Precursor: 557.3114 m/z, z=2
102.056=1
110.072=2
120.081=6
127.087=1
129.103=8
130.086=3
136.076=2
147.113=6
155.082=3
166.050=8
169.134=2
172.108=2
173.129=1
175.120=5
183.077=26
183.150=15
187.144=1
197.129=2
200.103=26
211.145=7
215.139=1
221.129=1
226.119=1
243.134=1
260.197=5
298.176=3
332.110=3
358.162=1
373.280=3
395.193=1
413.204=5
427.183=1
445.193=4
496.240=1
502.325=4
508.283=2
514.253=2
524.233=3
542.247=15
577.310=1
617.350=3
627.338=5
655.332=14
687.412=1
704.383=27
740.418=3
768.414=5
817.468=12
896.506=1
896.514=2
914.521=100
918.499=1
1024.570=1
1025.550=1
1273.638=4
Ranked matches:
- AQPLSDEILK | almost certain
PTMs: none
Molecular formula: C49H84N12O17
Calculated mass: 1112.6077 Da
Matched intensity: 82%
Cleavages seen: 8 of 9
Protein's organism: Trypanosoma brucei
Order not shown by the fragments: A1-Q2
Peak identities: 147.11 y1 | 260.20 y2 | 373.28 y3 | 502.33 y4 | 617.35 y5 | 704.38 y6 | 817.47 y7 | 914.52 y8 | 200.10 b2 | 129.10 y1-H2O | 130.09 y1-NH3 | 896.51 y8-H2O | 1024.57 y9-H2O | 1025.55 y9-NH3 | 183.08 b2-NH3 | 172.11 a2 | 183.15 PL-CO internal | 211.15 PL internal | 215.14 EI-CO internal | 226.12 QP internal | 243.13 EI internal | 298.18 PLS internal | 332.11 SDE internal | 358.16 DEI internal | 413.20 PLSD internal | 445.19 LSDE internal | 542.25 PLSDE internal | 655.33 PLSDEI internal | 102.06 imm E

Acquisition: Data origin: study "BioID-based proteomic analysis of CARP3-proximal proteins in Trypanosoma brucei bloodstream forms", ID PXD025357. Taxon: Trypanosoma brucei. Experimental condition: material: cells; time: bloodstream form. Digestion enzyme: trypsin. Spectra were acquired on Q Exactive. The peak lists were processed by MaxQuant, which moves fragments of known charge to their 1+ m/z.